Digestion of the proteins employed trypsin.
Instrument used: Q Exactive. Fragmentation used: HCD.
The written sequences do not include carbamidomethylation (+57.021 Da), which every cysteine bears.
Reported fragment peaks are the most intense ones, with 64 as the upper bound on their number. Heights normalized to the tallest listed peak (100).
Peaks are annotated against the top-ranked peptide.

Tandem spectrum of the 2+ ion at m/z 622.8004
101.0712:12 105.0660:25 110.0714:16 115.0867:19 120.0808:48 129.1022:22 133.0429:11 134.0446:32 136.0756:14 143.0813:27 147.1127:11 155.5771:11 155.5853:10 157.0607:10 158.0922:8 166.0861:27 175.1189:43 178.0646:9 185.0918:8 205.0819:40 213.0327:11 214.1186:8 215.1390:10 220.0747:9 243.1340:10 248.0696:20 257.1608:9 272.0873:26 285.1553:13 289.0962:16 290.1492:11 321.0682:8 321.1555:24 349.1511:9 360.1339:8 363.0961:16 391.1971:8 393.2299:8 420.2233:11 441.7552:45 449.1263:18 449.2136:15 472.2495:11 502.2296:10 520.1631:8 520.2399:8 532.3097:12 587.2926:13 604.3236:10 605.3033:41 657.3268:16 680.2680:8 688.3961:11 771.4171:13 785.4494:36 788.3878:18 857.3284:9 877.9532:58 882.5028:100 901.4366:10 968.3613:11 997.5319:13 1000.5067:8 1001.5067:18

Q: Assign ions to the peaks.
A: y1 = 147.11 | y5 = 532.31 | y7 = 688.40 | y8 = 785.45 | y8 2+ = 393.23 | y9 = 882.50 | y9 2+ = 441.76 | y10 = 997.53 | b2 = 248.07 | b3 = 363.10 | y1-H2O = 129.10 | a2 = 220.07 | int. GLN = 285.16 | imm(C(cam)) = 133.04

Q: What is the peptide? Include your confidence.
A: SCDPPGVTGLNK
Assignment confidence: 0.99

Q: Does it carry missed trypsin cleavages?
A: The peptide contains none.

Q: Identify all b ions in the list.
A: b2 and b3.

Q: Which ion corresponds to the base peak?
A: For m/z 882.5028, the assignment is y9: the last 9 residues (PPGVTGLNK), charge 1+.